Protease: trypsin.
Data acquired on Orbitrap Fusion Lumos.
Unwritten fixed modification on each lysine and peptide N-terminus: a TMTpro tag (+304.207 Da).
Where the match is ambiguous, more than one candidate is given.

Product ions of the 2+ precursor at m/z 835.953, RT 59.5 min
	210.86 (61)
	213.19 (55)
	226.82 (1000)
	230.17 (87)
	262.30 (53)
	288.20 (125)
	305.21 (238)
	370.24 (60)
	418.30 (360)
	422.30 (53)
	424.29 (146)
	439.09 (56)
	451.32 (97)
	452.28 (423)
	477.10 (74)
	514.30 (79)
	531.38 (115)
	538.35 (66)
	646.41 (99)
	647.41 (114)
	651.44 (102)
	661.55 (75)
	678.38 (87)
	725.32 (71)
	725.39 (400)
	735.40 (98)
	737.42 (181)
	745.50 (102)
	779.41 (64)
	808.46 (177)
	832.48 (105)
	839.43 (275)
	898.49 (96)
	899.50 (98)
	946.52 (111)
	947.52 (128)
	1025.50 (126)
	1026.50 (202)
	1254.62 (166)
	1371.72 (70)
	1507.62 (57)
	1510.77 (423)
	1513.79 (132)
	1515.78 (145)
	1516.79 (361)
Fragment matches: 288.20: y2+, 514.30: y4+, 725.39: y6+, 839.43: y7+, 1025.50: y9+, 418.30: b1+, 531.38: b2+, 646.41: b3+, 832.48: b5+, 946.52: b6+, 305.21: tag ion, 947.52: b6+ isotope
Shortlist:
- IIDAN[Deamidated]NPNPELR (98%)
Molecular formula: C66[13C]7H120N18[15N]2O24 | Calculated monoisotopic mass: 1669.8960 Da | Explained intensity: 30% | Cleavages seen: 7 of 11 | Protein: Protease HtpX homolog (htpX, Q6MNG9) | Species: Bdellovibrio bacteriovorus | Precursor neutral mass: 1669.891 Da | Stretches of unproven order: A4-N5, P7-N8, P9-E10, L11-R12